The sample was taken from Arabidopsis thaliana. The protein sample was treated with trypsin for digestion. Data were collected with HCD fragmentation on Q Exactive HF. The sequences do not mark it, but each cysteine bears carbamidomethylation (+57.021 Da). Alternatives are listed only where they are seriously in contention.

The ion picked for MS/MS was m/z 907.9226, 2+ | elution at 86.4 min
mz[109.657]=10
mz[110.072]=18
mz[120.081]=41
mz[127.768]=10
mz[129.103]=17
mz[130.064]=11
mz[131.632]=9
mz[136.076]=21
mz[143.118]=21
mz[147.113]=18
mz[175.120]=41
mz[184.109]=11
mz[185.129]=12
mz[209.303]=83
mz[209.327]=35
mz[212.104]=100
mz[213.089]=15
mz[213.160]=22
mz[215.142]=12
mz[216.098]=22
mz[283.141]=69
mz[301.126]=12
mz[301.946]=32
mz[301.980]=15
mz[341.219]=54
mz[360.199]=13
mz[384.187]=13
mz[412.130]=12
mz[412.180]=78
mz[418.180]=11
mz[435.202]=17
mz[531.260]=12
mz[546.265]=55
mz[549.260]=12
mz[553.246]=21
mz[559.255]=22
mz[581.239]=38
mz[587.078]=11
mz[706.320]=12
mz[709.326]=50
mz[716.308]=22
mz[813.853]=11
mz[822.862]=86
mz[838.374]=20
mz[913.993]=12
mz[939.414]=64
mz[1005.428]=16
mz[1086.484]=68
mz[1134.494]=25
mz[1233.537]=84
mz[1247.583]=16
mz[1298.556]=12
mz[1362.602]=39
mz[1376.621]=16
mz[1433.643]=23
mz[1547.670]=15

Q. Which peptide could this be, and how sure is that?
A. GIPNAEFFTEYGEANR 0.99

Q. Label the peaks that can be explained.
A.
- 212.104: internal-PN
- 822.862: y14^2
- 1233.537: y10
- 412.180: internal-PNAE
- 283.141: internal-PNA
- 1086.484: y9
- 939.414: y8
- 546.265: y5
- 709.326: y6
- 175.120: y1
- 120.081: immonium F
- 1362.602: y11
- 1433.643: y12
- 559.255: internal-PNAEF
- 136.076: immonium Y
- 143.118: a2
- 838.374: y7
- 1547.670: y13
- 360.199: y3
- 706.320: internal-PNAEFF
- 184.109: internal-PN-CO
- 813.853: y14-H2O^2